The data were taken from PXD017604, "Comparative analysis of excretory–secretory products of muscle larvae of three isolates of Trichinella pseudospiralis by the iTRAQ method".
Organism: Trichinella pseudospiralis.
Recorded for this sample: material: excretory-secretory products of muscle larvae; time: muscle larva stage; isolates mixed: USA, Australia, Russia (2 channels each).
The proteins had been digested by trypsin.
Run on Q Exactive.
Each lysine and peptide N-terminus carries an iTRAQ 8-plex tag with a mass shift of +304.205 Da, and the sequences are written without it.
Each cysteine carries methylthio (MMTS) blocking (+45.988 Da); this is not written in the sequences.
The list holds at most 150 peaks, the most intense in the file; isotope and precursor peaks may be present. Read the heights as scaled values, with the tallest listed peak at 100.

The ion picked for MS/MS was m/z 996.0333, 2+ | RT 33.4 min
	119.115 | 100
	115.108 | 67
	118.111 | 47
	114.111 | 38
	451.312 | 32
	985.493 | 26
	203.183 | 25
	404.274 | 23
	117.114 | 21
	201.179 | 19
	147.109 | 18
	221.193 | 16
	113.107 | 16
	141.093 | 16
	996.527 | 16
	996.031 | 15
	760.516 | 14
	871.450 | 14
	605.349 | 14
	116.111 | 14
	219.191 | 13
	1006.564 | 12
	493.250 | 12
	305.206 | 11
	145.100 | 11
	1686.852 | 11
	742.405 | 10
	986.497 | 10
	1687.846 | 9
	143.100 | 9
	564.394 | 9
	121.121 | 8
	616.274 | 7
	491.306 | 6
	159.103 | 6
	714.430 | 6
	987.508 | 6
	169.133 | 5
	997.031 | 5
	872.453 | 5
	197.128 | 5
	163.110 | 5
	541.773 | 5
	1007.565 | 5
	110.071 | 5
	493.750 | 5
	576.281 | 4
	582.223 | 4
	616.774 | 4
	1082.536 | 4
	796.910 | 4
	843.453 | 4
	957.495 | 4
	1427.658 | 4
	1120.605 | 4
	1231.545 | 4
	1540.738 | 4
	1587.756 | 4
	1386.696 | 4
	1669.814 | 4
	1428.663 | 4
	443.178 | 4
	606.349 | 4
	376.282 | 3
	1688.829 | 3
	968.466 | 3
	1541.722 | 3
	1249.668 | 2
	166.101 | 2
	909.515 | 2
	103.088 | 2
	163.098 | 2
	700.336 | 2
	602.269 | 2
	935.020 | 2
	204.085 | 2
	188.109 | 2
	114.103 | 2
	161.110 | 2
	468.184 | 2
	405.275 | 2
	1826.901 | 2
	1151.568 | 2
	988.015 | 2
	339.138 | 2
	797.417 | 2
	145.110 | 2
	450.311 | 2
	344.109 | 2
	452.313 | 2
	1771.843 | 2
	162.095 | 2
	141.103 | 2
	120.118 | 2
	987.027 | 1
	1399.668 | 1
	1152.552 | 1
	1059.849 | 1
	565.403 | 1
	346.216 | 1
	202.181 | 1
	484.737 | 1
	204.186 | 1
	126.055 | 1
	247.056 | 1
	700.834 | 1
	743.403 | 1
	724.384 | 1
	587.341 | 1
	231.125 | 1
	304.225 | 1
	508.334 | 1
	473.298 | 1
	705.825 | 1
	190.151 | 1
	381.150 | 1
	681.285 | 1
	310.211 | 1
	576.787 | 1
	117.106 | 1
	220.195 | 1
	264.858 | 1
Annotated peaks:
110.071  imm. H
113.107  reporter
114.103  reporter
114.111  reporter
115.108  reporter
116.111  reporter
117.106  reporter
117.114  reporter
118.111  reporter
119.115  reporter
120.118  reporter
121.121  reporter
169.133  int PV-CO
197.128  int PV
247.056  int PC
310.211  int PVI
339.138  int SNH
376.282  a(1)
381.150  int NHE
404.274  b(1)
405.275  b(1) isotope
451.312  y(1)
452.313  y(1) isotope
473.298  b(2)-H2O
484.737  b(6)-NH3^2
491.306  b(2)
493.250  b(6)^2
493.750  b(6)^2 isotope
541.773  b(7)^2
564.394  y(2)
565.403  y(2) isotope
587.341  b(3)-H2O
605.349  b(3)
606.349  b(3) isotope
616.274  b(8)^2
616.774  b(8)^2 isotope
705.825  b(10)-NH3^2
724.384  b(4)-H2O
742.405  b(4)
743.403  b(4) isotope
760.516  y(4)
843.453  a(5)
871.450  b(5)
872.453  b(5) isotope
909.515  y(5)
957.495  a(6)
968.466  b(6)-NH3
985.493  b(6)
986.497  b(6) isotope
987.027  p-H2O^2
987.508  b(6) 2nd isotope
996.031  p^2
996.527  p^2 isotope
997.031  p^2 2nd isotope
1006.564  y(6)
1007.565  y(6) isotope
1082.536  b(7)
1120.605  y(7)
1231.545  b(8)
1249.668  y(8)
1386.696  y(9)
1399.668  a(10)
1427.658  b(10)
1428.663  b(10) isotope
1540.738  b(11)
1587.756  y(11)
Best hit: VSNHENPCPVIK
How sure: almost certain
Molecular formula: C72[13C]14H143N23[15N]2O24S2; Intensity explained: 72%; Backbone bonds with an ion: 10 of 11; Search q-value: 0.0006; Neutral mass: 1990.052 Da; Order not fixed by the main ion series: P9-V10